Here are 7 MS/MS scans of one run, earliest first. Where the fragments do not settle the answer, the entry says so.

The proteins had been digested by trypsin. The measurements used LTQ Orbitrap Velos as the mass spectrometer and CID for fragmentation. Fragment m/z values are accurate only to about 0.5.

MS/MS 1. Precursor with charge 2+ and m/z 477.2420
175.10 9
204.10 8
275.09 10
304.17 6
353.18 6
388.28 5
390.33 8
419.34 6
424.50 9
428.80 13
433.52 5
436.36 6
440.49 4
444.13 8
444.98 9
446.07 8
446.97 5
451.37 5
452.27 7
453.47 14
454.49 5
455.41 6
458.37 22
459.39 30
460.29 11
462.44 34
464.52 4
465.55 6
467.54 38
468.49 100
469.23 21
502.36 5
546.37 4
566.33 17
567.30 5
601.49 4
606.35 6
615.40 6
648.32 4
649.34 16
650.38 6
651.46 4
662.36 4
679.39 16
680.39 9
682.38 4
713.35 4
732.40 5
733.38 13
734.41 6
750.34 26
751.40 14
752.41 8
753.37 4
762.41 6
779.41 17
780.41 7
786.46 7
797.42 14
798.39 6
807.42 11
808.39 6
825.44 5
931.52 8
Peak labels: none
Best match: unidentified

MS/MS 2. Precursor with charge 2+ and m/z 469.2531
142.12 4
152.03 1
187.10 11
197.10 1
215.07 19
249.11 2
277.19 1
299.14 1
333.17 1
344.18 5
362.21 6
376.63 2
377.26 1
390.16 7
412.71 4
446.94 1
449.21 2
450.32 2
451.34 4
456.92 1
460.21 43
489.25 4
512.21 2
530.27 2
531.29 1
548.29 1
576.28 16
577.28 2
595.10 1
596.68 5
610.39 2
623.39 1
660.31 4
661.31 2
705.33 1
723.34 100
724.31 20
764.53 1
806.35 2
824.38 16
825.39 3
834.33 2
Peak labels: 390.16: y3 | 576.28: y5 | 723.34: y6 | 215.07: b2 | 362.21: b3 | 344.18: b3-H2O | 530.27: b5-H2O | 187.10: a2 | 460.21: p-H2O 2+ | 577.28: y5 M+1 | 724.31: y6 M+1
Best match: TIFEGKDK
Confidence: 70%

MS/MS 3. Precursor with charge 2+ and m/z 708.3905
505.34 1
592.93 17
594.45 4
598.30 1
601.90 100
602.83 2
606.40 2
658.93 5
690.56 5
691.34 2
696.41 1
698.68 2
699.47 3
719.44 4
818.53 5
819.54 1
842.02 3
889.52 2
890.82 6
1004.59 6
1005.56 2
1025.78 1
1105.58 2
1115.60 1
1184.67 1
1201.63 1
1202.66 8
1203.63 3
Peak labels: none
Best match: unidentified

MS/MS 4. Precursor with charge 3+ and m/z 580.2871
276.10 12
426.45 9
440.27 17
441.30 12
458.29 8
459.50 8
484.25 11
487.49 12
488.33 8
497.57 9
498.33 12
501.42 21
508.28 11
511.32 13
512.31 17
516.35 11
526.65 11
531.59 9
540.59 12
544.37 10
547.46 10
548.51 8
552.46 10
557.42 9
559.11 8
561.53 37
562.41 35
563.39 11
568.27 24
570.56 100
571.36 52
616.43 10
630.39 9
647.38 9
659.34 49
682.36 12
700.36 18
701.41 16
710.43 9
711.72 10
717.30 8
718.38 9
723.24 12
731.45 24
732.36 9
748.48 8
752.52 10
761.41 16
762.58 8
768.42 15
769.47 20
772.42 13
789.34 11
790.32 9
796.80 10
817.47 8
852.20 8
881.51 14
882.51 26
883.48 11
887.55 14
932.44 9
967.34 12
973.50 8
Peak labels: none
Best match: unassigned

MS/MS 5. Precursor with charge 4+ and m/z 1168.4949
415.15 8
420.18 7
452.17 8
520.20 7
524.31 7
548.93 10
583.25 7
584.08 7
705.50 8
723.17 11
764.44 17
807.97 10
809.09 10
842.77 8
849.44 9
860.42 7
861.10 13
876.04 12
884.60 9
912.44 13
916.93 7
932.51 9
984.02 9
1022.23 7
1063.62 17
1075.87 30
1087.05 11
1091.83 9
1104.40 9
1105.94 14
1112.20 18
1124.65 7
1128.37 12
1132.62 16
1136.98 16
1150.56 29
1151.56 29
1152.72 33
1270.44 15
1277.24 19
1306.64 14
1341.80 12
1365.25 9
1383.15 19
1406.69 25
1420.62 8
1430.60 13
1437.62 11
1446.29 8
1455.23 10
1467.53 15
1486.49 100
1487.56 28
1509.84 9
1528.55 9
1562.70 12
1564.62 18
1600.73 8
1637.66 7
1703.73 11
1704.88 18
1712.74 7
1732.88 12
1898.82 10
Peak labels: none
Best match: unknown

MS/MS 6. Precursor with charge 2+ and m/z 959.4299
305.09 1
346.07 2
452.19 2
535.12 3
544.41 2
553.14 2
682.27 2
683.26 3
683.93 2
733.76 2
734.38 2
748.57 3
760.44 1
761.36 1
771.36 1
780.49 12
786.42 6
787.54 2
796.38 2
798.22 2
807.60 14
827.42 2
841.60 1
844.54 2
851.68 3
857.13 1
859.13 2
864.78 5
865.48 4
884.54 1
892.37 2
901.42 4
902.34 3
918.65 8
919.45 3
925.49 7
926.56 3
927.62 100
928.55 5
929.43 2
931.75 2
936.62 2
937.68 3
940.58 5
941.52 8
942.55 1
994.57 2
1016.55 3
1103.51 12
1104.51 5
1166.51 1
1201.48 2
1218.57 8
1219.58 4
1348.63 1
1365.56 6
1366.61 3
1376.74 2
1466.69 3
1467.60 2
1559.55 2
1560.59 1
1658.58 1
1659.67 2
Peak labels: 544.41: y5 | 786.42: y7 | 901.42: y8 | 1016.55: y9 | 1103.51: y10 | 1218.57: y11 | 1365.56: y12 | 1466.69: y13 | 733.76: y13 2+ | 807.60: y14 2+ | 864.78: y15 2+ | 553.14: b4 | 1559.55: b13 | 780.49: b13 2+ | 1658.58: b14 | 1201.48: y11-NH3 | 535.12: b4-H2O | 787.54: y7 M+1 | 1104.51: y10 M+1 | 1219.58: y11 M+1 | 1366.61: y12 M+1 | 1467.60: y13 M+1 | 1560.59: b13 M+1
Best match: (+42.01)-M(+15.99)DFTFDSDDNKNAVIK
Confidence: 99%
Intensity explained: 34%
Backbone bonds with an ion: 12 of 15

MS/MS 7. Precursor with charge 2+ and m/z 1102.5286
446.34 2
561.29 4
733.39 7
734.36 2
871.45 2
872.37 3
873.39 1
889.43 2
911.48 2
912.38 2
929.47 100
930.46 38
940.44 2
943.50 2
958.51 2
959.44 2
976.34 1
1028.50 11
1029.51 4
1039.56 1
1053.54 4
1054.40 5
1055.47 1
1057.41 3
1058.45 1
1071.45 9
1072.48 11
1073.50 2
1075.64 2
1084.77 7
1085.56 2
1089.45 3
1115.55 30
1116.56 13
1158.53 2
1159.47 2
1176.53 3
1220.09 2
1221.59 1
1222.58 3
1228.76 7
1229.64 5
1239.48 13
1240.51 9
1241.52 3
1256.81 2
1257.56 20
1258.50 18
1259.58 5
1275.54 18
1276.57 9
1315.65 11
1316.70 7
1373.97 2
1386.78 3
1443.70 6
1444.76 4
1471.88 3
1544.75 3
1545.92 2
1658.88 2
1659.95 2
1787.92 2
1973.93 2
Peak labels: 446.34: y4 | 561.29: y5 | 929.47: y9 | 1028.50: y10 | 1115.55: y11 | 1228.76: y12 | 1315.65: y13 | 1386.78: y14 | 1544.75: y16 | 1089.45: b11 | 1176.53: b12 | 1275.54: b13 | 1471.88: b15 | 911.48: y9-H2O | 912.38: y9-NH3 | 871.45: b9-H2O | 872.37: b9-NH3 | 1071.45: b11-H2O | 1072.48: b11-NH3 | 1158.53: b12-H2O | 1159.47: b12-NH3 | 1257.56: b13-H2O | 873.39: b9-NH3 M+1 | 930.46: y9 M+1 | 1029.51: y10 M+1 | 1073.50: b11-NH3 M+1 | 1116.56: y11 M+1 | 1229.64: y12 M+1 | 1276.57: b13 M+1 | 1316.70: y13 M+1 | 1545.92: y16 M+1
Best match: GMEVENTGASISVPVGDDTLGR
Confidence: 99%
Intensity explained: 73%
Backbone bonds with an ion: 10 of 21